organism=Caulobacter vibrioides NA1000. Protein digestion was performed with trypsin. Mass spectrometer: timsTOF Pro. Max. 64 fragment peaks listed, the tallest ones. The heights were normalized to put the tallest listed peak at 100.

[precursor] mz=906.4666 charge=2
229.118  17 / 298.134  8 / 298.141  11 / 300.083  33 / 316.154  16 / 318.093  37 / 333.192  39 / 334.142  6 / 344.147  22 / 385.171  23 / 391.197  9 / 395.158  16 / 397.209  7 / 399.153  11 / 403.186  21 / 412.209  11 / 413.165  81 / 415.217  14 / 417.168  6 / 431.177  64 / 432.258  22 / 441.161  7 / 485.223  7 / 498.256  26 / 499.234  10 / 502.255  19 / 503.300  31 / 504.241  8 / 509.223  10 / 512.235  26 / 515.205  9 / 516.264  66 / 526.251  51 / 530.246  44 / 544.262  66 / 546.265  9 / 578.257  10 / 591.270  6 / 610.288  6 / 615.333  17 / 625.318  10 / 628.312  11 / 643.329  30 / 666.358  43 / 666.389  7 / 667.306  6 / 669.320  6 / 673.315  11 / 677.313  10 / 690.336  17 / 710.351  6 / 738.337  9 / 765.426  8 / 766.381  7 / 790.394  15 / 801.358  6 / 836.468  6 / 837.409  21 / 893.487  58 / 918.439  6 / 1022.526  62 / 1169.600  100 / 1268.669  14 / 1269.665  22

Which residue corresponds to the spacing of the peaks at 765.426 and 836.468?
With a residue mass of 71.037, alanine (A) matches the gap of 71.042.

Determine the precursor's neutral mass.
M = (m/z − 1.00728) × 2 = 1810.919 Da.

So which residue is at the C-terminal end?
It is lysine (K).

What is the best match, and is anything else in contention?
LDDSLVFEGAVYAVWK
Confidence: secure

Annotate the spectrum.
b2 at 229.12, int DDS-H2O at 300.08, a3 at 316.15, int DDS at 318.09, y2 at 333.19, int FEG at 334.14, b3 at 344.15, int GAVY at 391.20, b4-H2O at 413.17, int DSLV at 415.22, b4 at 431.18, y3 at 432.26, y4 at 503.30, a5 at 516.26, b5-H2O at 526.25, b5 at 544.26, a6 at 615.33, b6-H2O at 625.32, b6 at 643.33, y5 at 666.36, y6 at 765.43, b7 at 790.39, y7 at 836.47, y8 at 893.49, y9 at 1022.53, y10 at 1169.60, y11 at 1268.67

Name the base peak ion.
The peak at m/z 1169.600 is the ion y10, which here means the last 10 residues (FEGAVYAVWK), charge 1+.